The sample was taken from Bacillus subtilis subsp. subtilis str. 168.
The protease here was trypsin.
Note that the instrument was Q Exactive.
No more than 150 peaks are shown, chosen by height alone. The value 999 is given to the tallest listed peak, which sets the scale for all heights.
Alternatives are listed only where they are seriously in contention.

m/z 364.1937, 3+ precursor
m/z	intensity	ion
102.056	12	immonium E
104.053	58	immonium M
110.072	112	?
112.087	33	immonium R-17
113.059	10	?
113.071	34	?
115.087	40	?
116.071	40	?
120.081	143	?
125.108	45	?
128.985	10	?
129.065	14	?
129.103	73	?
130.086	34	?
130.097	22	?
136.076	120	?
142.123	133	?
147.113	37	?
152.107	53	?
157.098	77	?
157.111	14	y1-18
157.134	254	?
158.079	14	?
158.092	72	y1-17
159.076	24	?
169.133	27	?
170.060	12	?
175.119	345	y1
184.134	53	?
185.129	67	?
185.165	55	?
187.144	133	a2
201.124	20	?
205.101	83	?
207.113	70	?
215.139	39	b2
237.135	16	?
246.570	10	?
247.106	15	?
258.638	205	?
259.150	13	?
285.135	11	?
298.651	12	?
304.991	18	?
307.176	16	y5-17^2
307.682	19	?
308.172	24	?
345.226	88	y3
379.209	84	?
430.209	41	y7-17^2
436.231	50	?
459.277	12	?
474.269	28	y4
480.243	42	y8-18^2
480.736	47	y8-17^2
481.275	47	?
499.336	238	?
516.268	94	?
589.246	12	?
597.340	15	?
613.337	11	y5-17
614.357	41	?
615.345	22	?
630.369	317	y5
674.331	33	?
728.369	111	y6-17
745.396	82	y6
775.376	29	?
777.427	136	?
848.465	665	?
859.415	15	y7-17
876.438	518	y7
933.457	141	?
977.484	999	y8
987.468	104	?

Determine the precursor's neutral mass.
The neutral mass is 1089.559 Da, from (m/z − 1.00728) × 3.

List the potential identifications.
LTMDREGIR
Confidence: 0.99